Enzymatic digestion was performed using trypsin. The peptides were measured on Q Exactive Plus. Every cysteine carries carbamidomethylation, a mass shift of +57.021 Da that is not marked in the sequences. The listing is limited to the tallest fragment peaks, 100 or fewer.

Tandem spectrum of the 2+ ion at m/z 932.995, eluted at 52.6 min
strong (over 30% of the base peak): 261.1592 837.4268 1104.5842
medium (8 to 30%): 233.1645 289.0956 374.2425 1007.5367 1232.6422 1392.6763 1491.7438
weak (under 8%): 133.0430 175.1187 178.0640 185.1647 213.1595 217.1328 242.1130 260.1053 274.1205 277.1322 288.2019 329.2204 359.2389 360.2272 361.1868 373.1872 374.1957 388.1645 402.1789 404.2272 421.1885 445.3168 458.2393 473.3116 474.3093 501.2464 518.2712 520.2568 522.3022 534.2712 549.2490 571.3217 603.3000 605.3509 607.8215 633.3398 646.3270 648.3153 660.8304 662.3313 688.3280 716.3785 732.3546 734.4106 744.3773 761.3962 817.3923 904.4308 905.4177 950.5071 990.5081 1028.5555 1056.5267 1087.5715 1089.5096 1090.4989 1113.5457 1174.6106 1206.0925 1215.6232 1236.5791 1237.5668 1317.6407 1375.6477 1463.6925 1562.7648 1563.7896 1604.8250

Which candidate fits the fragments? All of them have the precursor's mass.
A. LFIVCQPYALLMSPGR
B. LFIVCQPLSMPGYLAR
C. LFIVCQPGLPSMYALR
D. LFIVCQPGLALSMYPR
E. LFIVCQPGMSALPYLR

Choose C, LFIVCQPGLPSMYALR. Matches among the b and y ions: 12 for A, 14 for B, 18 for C, 15 for D and 14 for E.

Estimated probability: 99%
Annotation: y_1 +R 175.12 | y_2 +L 288.20 | y_3 +A 359.24 | y_4 +Y 522.30 | y_7 +PSM 837.43 | y_8 +L 950.51 | y_9 +G 1007.54 | y_10 +P 1104.58 | y_11 +Q 1232.64 | y_12 +C 1392.68 | y_13 +V 1491.74 | y_14 +I 1604.83 | b_2 +LF 261.16 | b_3 +I 374.24 | b_4 +V 473.31 | b_5 +C 633.34 | b_6 +Q 761.40 | b_9 +PGL 1028.56 | y_9-NH3 990.51 | y_11-NH3 1215.62 | y_11-H2O 2+ 607.82 | y_12-NH3 1375.65 | y_12-NH3 2+ 688.33 | b_6-NH3 744.38 | a_2 233.16 | a_4 445.32 | a_5 605.35 | IV-CO internal 185.16 | IV internal 213.16 | VC internal 260.11 | CQ internal 289.10 | FIV internal 360.23 | IVC internal 373.19 | VCQ internal 388.16 | IVCQ internal 501.25 | FIVC internal 520.26 | imm. C(cam) 133.04
Probable second peptide in the scan: SGPFGQIFRPDNFVFGQSGAGNNWAK (3+), giving b_3 242.11 | y_3 404.23 | y_4 518.27 | y_8 817.39 | y_9 904.43 | b_10 1087.57 | y_11 1089.51 | y_12 1236.58 | b_14 1562.76